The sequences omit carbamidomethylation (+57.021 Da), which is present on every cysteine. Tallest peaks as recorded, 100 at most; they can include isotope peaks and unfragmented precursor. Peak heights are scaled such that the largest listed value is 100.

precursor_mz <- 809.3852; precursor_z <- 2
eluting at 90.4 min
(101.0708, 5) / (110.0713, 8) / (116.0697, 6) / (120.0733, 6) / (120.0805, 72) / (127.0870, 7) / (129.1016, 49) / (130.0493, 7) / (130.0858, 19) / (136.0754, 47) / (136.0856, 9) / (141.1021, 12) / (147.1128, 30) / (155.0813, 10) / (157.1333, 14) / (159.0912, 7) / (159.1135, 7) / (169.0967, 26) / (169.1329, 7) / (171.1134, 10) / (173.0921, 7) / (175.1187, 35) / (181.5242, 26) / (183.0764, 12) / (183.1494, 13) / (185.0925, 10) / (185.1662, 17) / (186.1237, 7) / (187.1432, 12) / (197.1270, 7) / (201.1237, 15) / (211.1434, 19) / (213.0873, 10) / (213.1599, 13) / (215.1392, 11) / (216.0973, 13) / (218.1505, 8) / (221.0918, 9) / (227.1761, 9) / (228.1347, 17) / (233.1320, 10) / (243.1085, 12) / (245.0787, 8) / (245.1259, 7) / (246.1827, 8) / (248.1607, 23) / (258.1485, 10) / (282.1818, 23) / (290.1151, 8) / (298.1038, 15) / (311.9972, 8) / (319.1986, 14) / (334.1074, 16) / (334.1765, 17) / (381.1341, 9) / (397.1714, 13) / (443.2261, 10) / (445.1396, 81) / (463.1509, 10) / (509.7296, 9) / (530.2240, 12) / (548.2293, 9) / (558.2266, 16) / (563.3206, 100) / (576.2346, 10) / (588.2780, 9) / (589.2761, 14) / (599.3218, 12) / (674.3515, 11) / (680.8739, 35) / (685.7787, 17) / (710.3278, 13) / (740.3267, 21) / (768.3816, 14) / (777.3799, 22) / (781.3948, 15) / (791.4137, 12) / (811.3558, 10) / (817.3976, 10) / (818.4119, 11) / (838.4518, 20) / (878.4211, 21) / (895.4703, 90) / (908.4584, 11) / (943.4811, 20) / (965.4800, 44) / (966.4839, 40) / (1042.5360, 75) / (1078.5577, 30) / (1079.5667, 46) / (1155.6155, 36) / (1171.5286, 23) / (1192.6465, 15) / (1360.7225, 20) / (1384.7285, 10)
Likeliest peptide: EGEM[Oxidation]LFGFQPFATK (confident, 99%)
Mods: oxidation on M4; Monoisotopic mass: 1616.7545 Da; Error: +0.8 ppm; Explained intensity: 38%; Cleavages seen: 8 of 13; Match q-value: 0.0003; Protein match: Allene oxide synthase (aos, Q3LI85); Protein positions: 277-290; Taxon: Pisum sativum; Precursor neutral mass: 1616.756 Da; Residues the ladder does not order: E1-M4, F8-Q9, P10-F11
Peak annotations: 101.07 [immonium Q]; 120.08 [immonium F]; 129.10 [y1-H2O]; 130.09 [y1-NH3]; 147.11 [y1]; 248.16 [y2]; 298.10 [b3-H2O]; 319.20 [y3]; 334.11 [internal GEM[Oxidation]]; 445.14 [b4-H2O]; 463.15 [b4]; 558.23 [b5-H2O]; 563.32 [y5]; 576.23 [b5]; 674.35 [y6-NH3]; 838.45 [y7]; 895.47 [y8]; 1042.54 [y9]; 1155.62 [y10]

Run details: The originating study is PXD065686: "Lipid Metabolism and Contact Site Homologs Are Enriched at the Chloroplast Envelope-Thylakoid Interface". The biological source of the sample is Lathyrus oleraceus. Experimental condition: material: chloroplast membrane fraction; extract: sucrose gradient membrane fraction, in-gel tryptic digest. Enzymatic digestion was performed using trypsin. Instrument: Orbitrap Eclipse.